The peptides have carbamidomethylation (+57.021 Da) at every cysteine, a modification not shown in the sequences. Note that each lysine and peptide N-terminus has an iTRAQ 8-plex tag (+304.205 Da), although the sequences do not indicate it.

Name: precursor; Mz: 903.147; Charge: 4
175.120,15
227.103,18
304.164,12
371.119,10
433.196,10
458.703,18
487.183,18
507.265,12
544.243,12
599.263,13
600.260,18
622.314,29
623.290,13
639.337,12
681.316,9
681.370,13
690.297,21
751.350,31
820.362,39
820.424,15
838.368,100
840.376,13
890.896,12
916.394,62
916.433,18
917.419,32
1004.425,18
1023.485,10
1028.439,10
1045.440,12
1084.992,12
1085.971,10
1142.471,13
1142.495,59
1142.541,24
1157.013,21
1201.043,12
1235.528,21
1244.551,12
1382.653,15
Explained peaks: y1 +R = 175.120 | y2 +E = 304.164 | y3 +E = 433.196 | y5 +EQ = 690.297 | y7 +PE = 916.394 | y7++ = 458.703 | y8 +E = 1045.440 | y9 +P = 1142.495 | y15++ = 890.896 | y21++ = 1157.013 | b2 +SD = 507.265 | b4 +DE = 751.350 | b5 +S = 838.368 | y4-NH3 = 544.243 | y23-NH3++ = 1235.528 | b5-H2O = 820.362 | b6-H2O = 917.419 | PE internal = 227.103
Sequences that fit:
1) SDDESPSTSSGSSDADQRDPAAPEPEEQEER: 0.90
PTMs: only the fixed ones
Molecular formula: C135[13C]7H221N42[15N]O67
Calculated monoisotopic mass: 3608.5413 Da
Bonds covered: 12 of 30
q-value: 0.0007
Source protein: Ubiquitin-conjugating enzyme E2 E3 (Ube2e3, P52483)
Organism: Mus musculus
Order not fixed by the main ion series: S1-D2, D3-E4, P6-S10, G11-D16, Q17-A22, P25-E26, E27-Q28

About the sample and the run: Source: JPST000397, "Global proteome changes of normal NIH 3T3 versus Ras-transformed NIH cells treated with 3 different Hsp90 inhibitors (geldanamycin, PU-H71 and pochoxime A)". The specimen is from Mus musculus. Cell pellets after 24 h inhibitor or DMSO treatment; tryptic digestion, iTRAQ 8-plex labelling, peptide fractionation, LC-MS/MS on TripleTOF 5600, quantification with ProteinPilot. Experimental condition: material: cultured fibroblast cells; time: 24 h treatment; medium: DMEM with 10% fetal bovine serum; mixed in run: normal NIH-3T3 and Ras-transformed NIH-3T3 cells treated with vehicle (DMSO), geldanamycin, PU-H71 or pochoxime A. The sample was digested using trypsin. Measurements were performed with TripleTOF 5600 as the instrument.